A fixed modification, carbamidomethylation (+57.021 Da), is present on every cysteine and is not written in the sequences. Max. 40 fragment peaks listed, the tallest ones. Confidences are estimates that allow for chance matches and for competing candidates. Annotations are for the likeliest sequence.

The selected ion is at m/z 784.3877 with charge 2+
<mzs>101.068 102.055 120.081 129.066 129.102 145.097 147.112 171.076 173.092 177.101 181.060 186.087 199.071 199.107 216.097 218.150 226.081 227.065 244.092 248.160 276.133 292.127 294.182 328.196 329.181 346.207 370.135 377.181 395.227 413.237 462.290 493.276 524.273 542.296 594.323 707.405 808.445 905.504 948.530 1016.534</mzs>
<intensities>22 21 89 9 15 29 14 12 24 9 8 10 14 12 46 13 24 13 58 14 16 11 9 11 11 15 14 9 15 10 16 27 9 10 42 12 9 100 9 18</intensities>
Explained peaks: 147.11: y1+, 218.15: y2+, 346.21: y3+, 493.28: y4+, 594.32: y5+, 707.41: y6+, 905.50: y8+, 244.09: b2+, 129.10: y1-H2O+, 328.20: y3-H2O+, 329.18: y3-NH3+, 1016.53: y9-NH3+, 226.08: b2-H2O+, 227.07: b2-NH3+, 370.14: b4-H2O+, 216.10: a2+, 199.11: PT internal, 276.13: FQ internal, 292.13: SGF internal, 377.18: TFQ internal, 413.24: PTIT internal, 102.06: imm(E), 120.08: imm(F)
Top hit: NESGFQPTITFQAK
Estimated confidence: 0.99
Modified residues: none | Elemental formula: C70H106N18O23 | Calculated monoisotopic mass: 1566.7678 Da | Precursor error: -4.4 ppm | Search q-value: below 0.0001 | Protein: Uncharacterized protein (HMPREF9195_00888, A0AA87NR89) | Location: 774-787 | Neutral mass: 1566.761 Da

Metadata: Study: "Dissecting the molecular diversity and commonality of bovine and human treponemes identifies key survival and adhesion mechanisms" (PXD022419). Recorded for this sample: material: cell pellet. The proteins underwent trypsin digestion. The experiment used Q Exactive as its mass spectrometer.